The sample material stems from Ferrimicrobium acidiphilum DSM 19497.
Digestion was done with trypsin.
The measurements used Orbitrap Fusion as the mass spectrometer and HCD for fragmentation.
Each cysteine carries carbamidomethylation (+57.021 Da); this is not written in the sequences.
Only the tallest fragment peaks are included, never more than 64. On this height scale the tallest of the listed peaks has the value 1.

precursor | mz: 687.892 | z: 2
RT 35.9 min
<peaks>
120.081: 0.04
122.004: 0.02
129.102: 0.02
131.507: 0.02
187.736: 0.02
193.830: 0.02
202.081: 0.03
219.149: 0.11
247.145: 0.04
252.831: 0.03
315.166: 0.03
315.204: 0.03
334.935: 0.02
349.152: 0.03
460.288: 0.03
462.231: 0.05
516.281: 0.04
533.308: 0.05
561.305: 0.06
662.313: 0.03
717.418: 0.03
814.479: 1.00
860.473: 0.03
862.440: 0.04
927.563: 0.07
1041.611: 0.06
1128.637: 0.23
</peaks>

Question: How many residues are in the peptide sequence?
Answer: 13 amino acid residues.

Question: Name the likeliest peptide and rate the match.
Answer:
1) VFSNLPSGIIATR (confidence 99%)

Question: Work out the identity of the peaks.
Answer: 460.288 y4, 814.479 y8, 927.563 y9, 1041.611 y10, 1128.637 y11, 247.145 b2, 561.305 b5, 219.149 a2, 533.308 a5, 202.081 internal SN, 315.166 internal SNL, 349.152 internal FSN, 462.231 internal FSNL, 120.081 immonium F